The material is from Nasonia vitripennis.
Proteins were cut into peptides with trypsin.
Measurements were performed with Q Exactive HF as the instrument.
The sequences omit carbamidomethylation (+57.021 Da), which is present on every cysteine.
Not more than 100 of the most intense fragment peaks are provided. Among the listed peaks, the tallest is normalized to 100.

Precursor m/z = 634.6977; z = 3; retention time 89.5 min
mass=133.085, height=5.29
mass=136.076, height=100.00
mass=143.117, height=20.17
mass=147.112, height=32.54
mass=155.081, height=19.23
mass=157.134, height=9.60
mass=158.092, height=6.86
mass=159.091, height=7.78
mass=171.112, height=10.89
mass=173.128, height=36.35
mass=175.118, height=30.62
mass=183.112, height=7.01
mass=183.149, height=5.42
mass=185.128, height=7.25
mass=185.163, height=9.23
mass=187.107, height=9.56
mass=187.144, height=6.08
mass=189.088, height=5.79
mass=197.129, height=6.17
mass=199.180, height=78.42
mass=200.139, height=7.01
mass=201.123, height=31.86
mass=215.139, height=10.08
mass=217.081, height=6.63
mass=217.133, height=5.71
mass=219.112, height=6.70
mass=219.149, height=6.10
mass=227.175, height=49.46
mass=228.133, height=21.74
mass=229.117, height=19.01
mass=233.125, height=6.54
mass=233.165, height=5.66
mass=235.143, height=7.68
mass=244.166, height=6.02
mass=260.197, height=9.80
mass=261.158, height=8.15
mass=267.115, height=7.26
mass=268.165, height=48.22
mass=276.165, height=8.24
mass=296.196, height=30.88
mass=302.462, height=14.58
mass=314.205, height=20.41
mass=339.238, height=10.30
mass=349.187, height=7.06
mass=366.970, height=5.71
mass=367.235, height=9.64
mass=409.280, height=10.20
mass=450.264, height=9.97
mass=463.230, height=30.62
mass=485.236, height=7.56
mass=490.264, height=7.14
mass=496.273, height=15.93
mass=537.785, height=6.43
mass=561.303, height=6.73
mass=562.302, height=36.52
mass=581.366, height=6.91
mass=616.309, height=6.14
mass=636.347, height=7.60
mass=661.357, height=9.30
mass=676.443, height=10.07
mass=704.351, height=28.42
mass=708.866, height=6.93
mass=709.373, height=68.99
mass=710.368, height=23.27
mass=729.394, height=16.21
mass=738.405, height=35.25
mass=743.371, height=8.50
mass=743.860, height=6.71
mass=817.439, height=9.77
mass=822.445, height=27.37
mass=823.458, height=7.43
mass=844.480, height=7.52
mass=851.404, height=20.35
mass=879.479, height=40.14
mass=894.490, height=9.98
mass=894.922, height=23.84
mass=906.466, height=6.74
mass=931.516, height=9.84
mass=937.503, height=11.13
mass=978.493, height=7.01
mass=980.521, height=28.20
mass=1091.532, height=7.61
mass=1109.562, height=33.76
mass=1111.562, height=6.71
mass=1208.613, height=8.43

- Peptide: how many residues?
  18 residues in total.

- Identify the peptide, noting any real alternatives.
  LLSIPGLVETGLFVNMAK (very strong, 99%)

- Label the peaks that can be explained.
  143.117: internal GL-CO, 147.112: y1, 155.081: internal PG, 171.112: internal GL, 199.180: a2, 200.139: y2-H2O, 201.123: y2-NH3, 227.175: b2, 229.117: internal VE, 233.165: internal LF-CO, 261.158: internal LF, 268.165: internal IPG, 296.196: b3-H2O, 314.205: b3, 349.187: y3, 367.235: internal PGLV, 409.280: b4-H2O, 463.230: y4, 496.273: internal PGLVE, 562.302: y5, 581.366: b6, 661.357: y12++, 676.443: b7-H2O, 709.373: y6, 729.394: y14-H2O++, 738.405: y14++, 822.445: y7, 879.479: y8, 980.521: y9, 1109.562: y10, 1208.613: y11

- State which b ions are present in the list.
  b2, b3 and b6.

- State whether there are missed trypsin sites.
  Count: 0.

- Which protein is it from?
  Ribose-5-phosphate isomerase (A0A7M7G8M5), residues 262 to 279.

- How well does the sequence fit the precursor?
  By calculation the m/z is 634.6971, which means an error of +0.9 ppm.